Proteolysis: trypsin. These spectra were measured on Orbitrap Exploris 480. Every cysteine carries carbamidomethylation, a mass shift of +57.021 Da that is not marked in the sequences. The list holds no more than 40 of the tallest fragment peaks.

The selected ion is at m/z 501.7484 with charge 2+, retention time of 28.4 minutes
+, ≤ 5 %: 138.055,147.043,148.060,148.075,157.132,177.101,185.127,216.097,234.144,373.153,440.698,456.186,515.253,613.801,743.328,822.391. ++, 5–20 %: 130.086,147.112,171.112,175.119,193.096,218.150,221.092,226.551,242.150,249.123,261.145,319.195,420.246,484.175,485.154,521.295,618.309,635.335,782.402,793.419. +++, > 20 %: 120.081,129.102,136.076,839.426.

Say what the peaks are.
imm Y 136.08
imm F 120.08
y8 839.43
y1-H2O 129.10
y7 782.40
y6 635.34
b2 221.09
y1 147.11
a2 193.10
y5 521.30
y2 218.15
y1-NH3 130.09
y3 319.20
y6-NH3 618.31
y4 420.25
internal-NT 216.10
y8-NH3 822.39

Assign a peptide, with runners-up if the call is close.
YGFNTTTAK, 99%

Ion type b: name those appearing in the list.
b2.

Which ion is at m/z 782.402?
m/z 782.402 is labelled y7, which refers to the last 7 residues (FNTTTAK), charge 1+.